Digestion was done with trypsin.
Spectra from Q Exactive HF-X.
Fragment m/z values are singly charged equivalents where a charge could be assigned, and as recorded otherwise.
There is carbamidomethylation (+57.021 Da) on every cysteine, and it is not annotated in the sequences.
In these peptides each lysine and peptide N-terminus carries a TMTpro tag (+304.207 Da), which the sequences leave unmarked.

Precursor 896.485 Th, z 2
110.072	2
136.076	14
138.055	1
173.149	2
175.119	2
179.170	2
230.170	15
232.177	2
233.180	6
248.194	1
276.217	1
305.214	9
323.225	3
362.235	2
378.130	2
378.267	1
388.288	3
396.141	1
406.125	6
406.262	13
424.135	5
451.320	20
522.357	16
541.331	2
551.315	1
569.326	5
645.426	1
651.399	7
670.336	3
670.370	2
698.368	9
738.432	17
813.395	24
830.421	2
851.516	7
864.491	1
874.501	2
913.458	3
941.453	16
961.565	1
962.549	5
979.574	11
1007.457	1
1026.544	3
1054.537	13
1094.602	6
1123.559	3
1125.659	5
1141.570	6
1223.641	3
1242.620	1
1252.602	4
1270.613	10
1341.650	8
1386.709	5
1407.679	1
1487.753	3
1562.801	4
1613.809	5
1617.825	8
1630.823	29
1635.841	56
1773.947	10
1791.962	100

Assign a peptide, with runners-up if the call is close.
TYEDQLSEAK
Reliability: firm
Not ruled out: none

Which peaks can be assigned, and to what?
451.32 = y1, 522.36 = y2, 651.40 = y3, 738.43 = y4, 851.52 = y5, 979.57 = y6, 1094.60 = y7, 1223.64 = y8, 1386.71 = y9, 406.26 = b1, 569.33 = b2, 698.37 = b3, 813.40 = b4, 941.45 = b5, 1054.54 = b6, 1141.57 = b7, 1270.61 = b8, 1341.65 = b9, 961.57 = y6-H2O, 962.55 = y6-NH3, 551.32 = b2-H2O, 1123.56 = b7-H2O, 1252.60 = b8-H2O, 378.27 = a1, 541.33 = a2, 670.37 = a3, 913.46 = a5, 1026.54 = a6, 1242.62 = a8, 1791.96 = parent, 136.08 = immonium Y, 305.21 = whole tag